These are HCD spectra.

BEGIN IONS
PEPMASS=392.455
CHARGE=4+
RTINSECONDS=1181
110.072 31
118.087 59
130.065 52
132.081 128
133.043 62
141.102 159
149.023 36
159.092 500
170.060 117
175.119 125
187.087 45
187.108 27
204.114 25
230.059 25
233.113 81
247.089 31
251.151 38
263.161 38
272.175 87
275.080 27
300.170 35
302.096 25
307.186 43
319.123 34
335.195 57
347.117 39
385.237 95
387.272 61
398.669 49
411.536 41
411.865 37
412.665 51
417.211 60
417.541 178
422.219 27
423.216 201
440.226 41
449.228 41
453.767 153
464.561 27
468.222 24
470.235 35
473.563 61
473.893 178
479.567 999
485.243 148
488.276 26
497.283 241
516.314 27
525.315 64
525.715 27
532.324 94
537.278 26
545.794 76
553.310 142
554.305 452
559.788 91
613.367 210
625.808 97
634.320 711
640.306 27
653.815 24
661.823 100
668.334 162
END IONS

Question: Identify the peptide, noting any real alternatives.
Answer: LWC(+57.02)NSHRPELVR, probability 0.99

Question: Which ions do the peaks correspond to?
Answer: 175.119 = y1 | 387.272 = y3 | 516.314 = y4 | 613.367 = y5 | 307.186 = y5++ | 385.237 = y6++ | 453.767 = y7++ | 497.283 = y8++ | 554.305 = y9++ | 634.320 = y10++ | 423.216 = y10+++ | 485.243 = y11+++ | 300.170 = b2 | 488.276 = y8-H2O++ | 545.794 = y9-NH3++ | 625.808 = y10-NH3++ | 272.175 = a2 | 275.080 = int(C(+57.02)N) | 319.123 = int(WC(+57.02)-CO) | 347.117 = int(WC(+57.02)) | 110.072 = imm. H | 133.043 = imm. C(cam) | 159.092 = imm. W

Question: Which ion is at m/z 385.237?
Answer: Peak m/z 385.237 -> y6++: the last 6 residues (RPELVR), charge 2+.

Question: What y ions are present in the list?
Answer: y1, y3, y4, y5, y6, y7, y8, y9, y10 and y11.